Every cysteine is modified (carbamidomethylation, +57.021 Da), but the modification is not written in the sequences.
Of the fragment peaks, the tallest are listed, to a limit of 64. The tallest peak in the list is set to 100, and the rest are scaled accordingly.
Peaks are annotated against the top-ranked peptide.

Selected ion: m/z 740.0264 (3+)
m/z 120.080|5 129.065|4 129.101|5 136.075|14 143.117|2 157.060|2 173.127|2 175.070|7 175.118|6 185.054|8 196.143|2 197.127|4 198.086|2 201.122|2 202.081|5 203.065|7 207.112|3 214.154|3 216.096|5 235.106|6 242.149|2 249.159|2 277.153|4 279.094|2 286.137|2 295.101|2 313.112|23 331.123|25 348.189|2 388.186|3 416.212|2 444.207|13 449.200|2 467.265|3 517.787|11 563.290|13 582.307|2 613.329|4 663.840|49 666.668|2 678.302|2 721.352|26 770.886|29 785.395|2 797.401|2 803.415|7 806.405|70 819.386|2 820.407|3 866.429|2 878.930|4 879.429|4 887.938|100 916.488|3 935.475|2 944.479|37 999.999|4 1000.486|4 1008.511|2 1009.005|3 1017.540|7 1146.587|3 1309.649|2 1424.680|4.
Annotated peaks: 887.938: y15^2, 806.405: y14^2, 663.840: y11^2, 944.479: y16^2, 770.886: y13^2, 721.352: y12^2, 331.123: b3, 313.112: b3-H2O, 136.075: Imm-Y, 563.290: y5, 444.207: b4, 517.787: y9^2, 185.054: b2-H2O, 203.065: b2, 803.415: y7-NH3, 1017.540: y9-NH3, 175.070: a2, 235.106: int(YA), 175.118: y1, 120.080: Imm-F, 216.096: int(SQ), 879.429: y15-NH3^2, 277.153: int(LY), 999.999: y17-NH3^2, 1424.680: y12-NH3, 878.930: y15-H2O^2, 916.488: y8-NH3, 207.112: int(YA-CO), 1146.587: y10-NH3, 1009.005: y17^2 M+1, 467.265: y8^2, 214.154: int(QL-CO), 348.189: int(LYA), 198.086: int(SQ-H2O), 1309.649: y11-NH3, 242.149: int(QL), 797.401: y14-H2O^2, 249.159: int(LY-CO), 819.386: b14-H2O^2, 582.307: y10^2, 279.094: int(DY), 449.200: int(YAVD), 935.475: y16-H2O^2, 678.302: b6, 1008.511: y17^2, 286.137: int(AVD), 416.212: a4
First choice: DSQLYAVDYETLTRPFSGR, probability 99%
Modifications: none
Elemental formula: C98H148N26O33
Calculated monoisotopic mass: 2217.0702 Da
Intensity explained: 92%
Cleavages seen: 12 of 18
Protein's organism: Homo sapiens
Residues the ladder does not order: D1-S2, L12-R14, P15-G18

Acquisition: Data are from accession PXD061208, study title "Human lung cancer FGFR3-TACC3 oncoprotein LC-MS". The specimen is from Homo sapiens. Proteins were digested with trypsin. Peptides were fragmented with HCD and the spectra were recorded on Orbitrap Exploris 480.